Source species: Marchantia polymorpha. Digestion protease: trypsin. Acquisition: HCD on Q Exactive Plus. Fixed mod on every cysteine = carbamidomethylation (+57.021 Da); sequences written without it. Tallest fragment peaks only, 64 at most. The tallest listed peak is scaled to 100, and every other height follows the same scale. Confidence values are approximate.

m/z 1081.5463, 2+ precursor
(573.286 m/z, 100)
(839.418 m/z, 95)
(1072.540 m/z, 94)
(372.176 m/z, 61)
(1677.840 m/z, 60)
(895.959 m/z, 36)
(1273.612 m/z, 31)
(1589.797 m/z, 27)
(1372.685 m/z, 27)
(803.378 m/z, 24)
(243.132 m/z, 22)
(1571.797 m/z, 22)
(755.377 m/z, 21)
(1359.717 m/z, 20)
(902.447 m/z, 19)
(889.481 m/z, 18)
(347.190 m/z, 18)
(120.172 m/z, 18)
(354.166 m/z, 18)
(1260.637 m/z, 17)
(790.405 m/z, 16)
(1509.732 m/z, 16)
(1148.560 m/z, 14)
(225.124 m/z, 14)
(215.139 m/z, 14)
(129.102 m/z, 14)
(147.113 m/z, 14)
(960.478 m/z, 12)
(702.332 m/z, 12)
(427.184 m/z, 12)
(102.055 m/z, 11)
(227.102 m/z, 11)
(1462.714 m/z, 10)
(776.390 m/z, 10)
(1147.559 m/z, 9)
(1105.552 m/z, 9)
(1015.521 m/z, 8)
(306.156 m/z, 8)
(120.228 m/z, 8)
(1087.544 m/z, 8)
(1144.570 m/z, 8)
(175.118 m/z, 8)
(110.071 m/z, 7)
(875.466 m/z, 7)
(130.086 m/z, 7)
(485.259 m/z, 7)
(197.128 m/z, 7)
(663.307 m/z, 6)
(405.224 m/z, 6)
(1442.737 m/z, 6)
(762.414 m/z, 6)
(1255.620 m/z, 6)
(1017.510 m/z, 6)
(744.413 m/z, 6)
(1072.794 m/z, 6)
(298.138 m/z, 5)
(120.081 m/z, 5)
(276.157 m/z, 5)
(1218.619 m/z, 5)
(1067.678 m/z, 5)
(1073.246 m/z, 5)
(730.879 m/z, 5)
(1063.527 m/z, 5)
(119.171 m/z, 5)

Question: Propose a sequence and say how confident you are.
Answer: EIELPAHVEEIVTEPEAEK
Match confidence: secure
Alternatives: n/a

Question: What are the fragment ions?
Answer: y5 573.286 | y15^2 839.418 | prec-H2O^2 1072.540 | b3 372.176 | y15 1677.840 | y16^2 895.959 | y11 1273.612 | b14 1589.797 | y12 1372.685 | y7 803.378 | b2 243.132 | b14-H2O 1571.797 | y13^2 755.377 | b12 1359.717 | y8 902.447 | b8 889.481 | y3 347.190 | b3-H2O 354.166 | b11 1260.637 | b7 790.405 | y13 1509.732 | b2-H2O 225.124 | a2 215.139 | y1-H2O 129.102 | y1 147.113 | y17^2 960.478 | y6 702.332 | internal-EPEA 427.184 | a1 102.055 | internal-EP 227.102 | b10 1147.559 | y9 1015.521 | internal-PAH 306.156 | y10 1144.570 | H immonium 110.071 | y1-NH3 130.086 | b4 485.259 | internal-PAHVEE 663.307 | internal-PAHV 405.224 | b13-H2O 1442.737 | a7 762.414 | y11-H2O 1255.620 | internal-PEA 298.138 | y2 276.157 | b13^2 730.879

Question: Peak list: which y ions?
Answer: y1, y2, y3, y5, y6, y7, y8, y9, y10, y11, y12, y13, y15, y16 and y17.

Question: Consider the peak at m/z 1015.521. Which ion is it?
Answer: m/z 1015.521 corresponds to y9, i.e. the last 9 residues (IVTEPEAEK), charge 1+.